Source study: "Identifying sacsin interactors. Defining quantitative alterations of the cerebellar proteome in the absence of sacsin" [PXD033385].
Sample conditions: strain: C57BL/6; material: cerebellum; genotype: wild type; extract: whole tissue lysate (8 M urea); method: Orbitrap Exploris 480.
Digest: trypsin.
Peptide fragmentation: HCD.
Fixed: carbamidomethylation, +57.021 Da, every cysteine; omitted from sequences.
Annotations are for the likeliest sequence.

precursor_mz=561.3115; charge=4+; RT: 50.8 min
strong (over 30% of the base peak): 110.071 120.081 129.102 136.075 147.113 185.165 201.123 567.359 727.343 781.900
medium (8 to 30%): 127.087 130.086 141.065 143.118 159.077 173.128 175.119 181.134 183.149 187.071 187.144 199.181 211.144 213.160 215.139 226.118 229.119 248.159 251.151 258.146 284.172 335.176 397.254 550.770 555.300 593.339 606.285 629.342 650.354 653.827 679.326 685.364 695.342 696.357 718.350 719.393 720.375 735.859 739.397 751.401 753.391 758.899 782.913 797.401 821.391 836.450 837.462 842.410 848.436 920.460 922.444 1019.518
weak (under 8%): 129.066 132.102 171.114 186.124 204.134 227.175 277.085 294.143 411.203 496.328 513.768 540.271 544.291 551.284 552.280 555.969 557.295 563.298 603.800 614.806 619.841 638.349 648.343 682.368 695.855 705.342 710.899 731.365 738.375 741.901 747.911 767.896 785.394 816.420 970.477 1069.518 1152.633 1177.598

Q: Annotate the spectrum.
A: 147.113 [y1 +K], 284.172 [y2 +H], 397.254 [y3 +L], 496.328 [y4 +V], 567.359 [y5 +A], 629.342 [y17(3+)], 258.146 [b3 +SGL], 593.339 [b6 +VHV], 650.354 [b7 +G], 696.357 [b13(2+)], 753.391 [b14(2+) +N], 781.900 [b15(2+) +G], 129.102 [y1-H2O], 130.086 [y1-NH3], 110.071 [immonium H]

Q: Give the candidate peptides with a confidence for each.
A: SGLVHVGDELREVNGIAVLHK
Estimated probability: 98%

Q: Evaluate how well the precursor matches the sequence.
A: Taking 561.3130 as the calculated m/z, the error equals -2.7 ppm.

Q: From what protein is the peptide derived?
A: MAGUK p55 subfamily member 3 (MPP3, Q13368, Homo sapiens), residues 174 to 194; number of other genes with the same peptide: 1.

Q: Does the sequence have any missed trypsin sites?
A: Yes, 1: after R11.